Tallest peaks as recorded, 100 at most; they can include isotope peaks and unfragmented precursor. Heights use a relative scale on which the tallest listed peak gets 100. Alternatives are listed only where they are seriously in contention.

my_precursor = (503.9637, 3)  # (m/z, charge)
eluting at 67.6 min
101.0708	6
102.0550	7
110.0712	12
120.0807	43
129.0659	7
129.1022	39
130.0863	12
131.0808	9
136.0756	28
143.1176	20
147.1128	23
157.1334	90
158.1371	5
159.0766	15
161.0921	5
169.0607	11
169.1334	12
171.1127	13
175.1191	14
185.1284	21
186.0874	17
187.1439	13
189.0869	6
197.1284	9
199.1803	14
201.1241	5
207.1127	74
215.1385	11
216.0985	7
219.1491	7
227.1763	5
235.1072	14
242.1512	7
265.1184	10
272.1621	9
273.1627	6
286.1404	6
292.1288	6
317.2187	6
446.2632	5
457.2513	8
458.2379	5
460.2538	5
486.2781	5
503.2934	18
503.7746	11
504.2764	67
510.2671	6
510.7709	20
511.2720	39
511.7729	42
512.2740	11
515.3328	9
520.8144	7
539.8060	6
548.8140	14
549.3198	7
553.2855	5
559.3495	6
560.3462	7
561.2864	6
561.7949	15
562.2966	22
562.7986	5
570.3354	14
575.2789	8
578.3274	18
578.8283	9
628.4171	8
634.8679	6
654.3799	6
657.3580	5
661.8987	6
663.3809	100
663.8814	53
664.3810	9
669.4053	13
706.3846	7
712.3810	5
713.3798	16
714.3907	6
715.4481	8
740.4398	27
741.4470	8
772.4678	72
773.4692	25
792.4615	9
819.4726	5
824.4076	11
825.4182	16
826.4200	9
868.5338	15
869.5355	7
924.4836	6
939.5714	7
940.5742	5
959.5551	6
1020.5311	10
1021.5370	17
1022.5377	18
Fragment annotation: a_2 at 157.1334, a_2 13C at 158.1371, y_1 at 175.1191, b_2 at 185.1284, b_3 at 242.1512, GID internal at 286.1404, y_4 at 457.2513, y_10^2 at 520.8144, y_5 at 570.3354, y_11^2 at 578.3274, y_11^2 13C at 578.8283, y_12^2 at 634.8679, y_13-H2O^2 at 654.3799, y_13^2 at 663.3809, y_13^2 13C at 663.8814, y_13^2 13C2 at 664.3810, y_6 at 669.4053, y_7 at 740.4398, y_7 13C at 741.4470, y_8 at 868.5338, y_8 13C at 869.5355, y_9 at 939.5714, y_9 13C at 940.5742
Match: AIGIDTAKAVLNAPR
Estimated confidence: 99%
Mods: none; Elemental formula: C66H116N20O20; Calculated mass: 1508.8675 Da; Order not fixed by the main ion series: A1-I2, N12-P14
Looks chimeric with: SFGSLQVLR (2+, m/z 503.79): b_2 at 235.1072, b_3 at 292.1288, y_4 at 515.3328, y_5 at 628.4171, y_6 at 715.4481, y_7 at 772.4678

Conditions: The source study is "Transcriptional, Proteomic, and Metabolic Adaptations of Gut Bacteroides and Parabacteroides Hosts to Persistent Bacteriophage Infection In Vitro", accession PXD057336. The study asks how gut Bacteroides and Parabacteroides hosts adapt to persistent phage infection (crAss-like and other phages), allowing phage and host to coexist. Four phage-host pairs were serially co-cultured with phage, or without phage as controls, for 5 days in FAB medium, with 4 biological replicates each. Cell pellets and culture supernatants were collected at mid-log phase on day 5 for proteomics. Digestion was done with trypsin. For these measurements the instrument was Orbitrap Exploris 480 and fragmentation was done by HCD.